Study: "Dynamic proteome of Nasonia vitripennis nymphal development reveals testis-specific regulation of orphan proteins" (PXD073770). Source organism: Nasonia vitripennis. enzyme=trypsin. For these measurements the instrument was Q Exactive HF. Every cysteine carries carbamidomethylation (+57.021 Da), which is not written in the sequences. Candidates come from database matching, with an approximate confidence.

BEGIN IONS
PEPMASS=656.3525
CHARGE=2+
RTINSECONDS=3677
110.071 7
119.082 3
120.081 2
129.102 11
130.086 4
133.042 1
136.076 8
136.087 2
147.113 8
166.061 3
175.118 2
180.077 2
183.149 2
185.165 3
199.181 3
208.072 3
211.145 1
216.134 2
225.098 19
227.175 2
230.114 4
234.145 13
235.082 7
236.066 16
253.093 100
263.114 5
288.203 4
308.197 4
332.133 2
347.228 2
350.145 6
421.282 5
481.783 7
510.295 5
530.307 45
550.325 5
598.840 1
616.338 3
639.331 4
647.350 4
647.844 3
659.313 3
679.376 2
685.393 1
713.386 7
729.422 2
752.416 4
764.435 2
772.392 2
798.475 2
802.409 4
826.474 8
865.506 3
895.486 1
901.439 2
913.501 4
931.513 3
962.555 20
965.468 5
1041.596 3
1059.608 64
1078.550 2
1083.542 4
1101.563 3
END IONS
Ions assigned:
- Imm-H, 110.07
- y1-H2O+, 129.10
- y1-NH3+, 130.09
- Imm-Y, 136.08
- y1+, 147.11
- PL-CO internal, 183.15
- LI-CO internal, 199.18
- PL internal, 211.15
- y2-H2O+, 216.13
- a2+, 225.10
- LI internal, 227.18
- y2+, 234.15
- b2-H2O+, 235.08
- b2+, 253.09
- PPL internal, 308.20
- b3-H2O+, 332.13
- y3+, 347.23
- b3+, 350.15
- PPLI internal, 421.28
- y8++, 481.78
- y4+, 510.30
- y9++, 530.31
- PPLIE internal, 550.33
- y10++, 598.84
- PLIEY internal, 616.34
- y5+, 639.33
- prec-H2O++, 647.35
- PPLIEY internal, 713.39
- PLIEYL internal, 729.42
- y6+, 752.42
- b7+, 802.41
- y7+, 865.51
- y8+, 962.56
- b8+, 965.47
- y9-H2O+, 1041.60
- y9+, 1059.61
- b9+, 1078.55
Leading candidate: DHPPLIEYLSK, firm, 99%
Modifications: none
Molecular formula: C61H94N14O18
Calculated mass: 1310.6871 Da
Explained intensity: 81%
Backbone bonds with an ion: 10 of 10
From protein: Lipase maturation factor (100118584, A0A7M7HA50)
Organism: Nasonia vitripennis
Stretches of unproven order: none